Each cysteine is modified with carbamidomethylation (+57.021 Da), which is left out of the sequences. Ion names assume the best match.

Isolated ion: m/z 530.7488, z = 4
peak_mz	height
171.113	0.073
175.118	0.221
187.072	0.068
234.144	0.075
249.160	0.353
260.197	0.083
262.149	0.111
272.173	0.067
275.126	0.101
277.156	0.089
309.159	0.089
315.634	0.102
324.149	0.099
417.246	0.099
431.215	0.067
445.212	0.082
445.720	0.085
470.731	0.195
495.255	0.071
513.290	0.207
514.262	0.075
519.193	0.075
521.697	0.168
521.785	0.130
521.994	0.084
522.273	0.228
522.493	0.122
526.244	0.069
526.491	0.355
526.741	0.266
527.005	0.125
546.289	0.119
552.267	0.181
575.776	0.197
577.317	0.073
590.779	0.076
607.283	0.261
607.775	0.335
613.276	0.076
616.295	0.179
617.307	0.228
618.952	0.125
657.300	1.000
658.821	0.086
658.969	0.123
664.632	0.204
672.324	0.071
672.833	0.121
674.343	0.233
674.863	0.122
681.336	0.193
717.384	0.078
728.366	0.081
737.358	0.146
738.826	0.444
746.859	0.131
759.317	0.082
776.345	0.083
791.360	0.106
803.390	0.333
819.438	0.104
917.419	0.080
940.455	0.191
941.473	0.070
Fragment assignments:
- 175.12: y_1
- 315.63: b_5-NH3++
- 324.15: b_5++
- 417.25: y_3
- 445.21: b_7++
- 470.73: y_7++
- 519.19: int. HHED
- 526.24: p-H2O++++
- 526.49: p-NH3++++
- 526.74: p-NH3++++ isotope
- 546.29: y_4
- 552.27: y_8++
- 590.78: b_9++
- 607.28: y_9-H2O++
- 607.78: y_9-NH3++
- 616.30: y_9++
- 618.95: y_14+++
- 664.63: y_15+++
- 672.83: y_10++
- 674.34: y_5
- 737.36: y_11++
- 759.32: b_6-NH3
- 776.35: b_6
- 803.39: y_6
- 940.46: y_7
Assignment: KHHEDEIQYHEQEIER
Conf.: near certain
Mods: none
Mass error: -2.7 ppm
Intensity explained: 42%
Bond coverage: 12 of 15
Protein match: ATPase inhibitor, mitochondrial (Atp5if1, G3H1Z3)
Precursor neutral mass: 2118.966 Da
Residues whose order the peaks leave open: H3-D5, I14-E15

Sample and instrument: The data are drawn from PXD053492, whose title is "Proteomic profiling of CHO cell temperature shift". The sample originates from Cricetulus griseus. Conditions of this sample: strain: CHO-K1 (monoclonal antibody producing); material: cells; medium: SFM-II; treatment: 37 °C (no shift). The sample was digested using trypsin. The mass spectrometer used was Orbitrap Eclipse, with HCD as the fragmentation method.